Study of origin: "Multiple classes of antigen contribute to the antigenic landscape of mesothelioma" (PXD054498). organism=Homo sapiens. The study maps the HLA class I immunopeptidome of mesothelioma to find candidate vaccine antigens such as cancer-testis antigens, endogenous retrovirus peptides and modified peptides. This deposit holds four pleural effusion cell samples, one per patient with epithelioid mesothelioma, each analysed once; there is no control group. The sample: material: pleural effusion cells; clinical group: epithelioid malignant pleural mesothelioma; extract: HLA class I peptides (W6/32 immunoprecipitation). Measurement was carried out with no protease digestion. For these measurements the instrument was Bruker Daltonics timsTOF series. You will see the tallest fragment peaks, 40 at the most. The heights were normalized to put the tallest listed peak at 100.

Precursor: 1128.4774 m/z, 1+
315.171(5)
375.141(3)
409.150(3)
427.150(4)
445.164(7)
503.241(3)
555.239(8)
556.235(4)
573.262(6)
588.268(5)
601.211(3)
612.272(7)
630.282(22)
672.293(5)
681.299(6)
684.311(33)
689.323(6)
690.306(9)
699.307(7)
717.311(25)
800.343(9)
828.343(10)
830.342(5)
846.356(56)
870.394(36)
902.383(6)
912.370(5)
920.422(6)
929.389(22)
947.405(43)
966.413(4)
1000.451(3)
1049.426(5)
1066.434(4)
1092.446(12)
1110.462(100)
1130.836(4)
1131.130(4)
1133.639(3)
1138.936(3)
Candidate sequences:
1. EEWKGSETY, almost certain, 99%
Chemical formula: C50H69N11O19; Intensity explained: 74%; Taxon: Homo sapiens; Order not fixed by the main ion series: none
Marked peaks: b3 (445.164), b4 (573.262), b5-H2O (612.272), b5 (630.282), y6 (684.311), a6 (689.323), b6-H2O (699.307), b6 (717.311), b7-H2O (828.343), b7 (846.356), y7 (870.394), b8-H2O (929.389), b8 (947.405), parent-H2O (1110.462)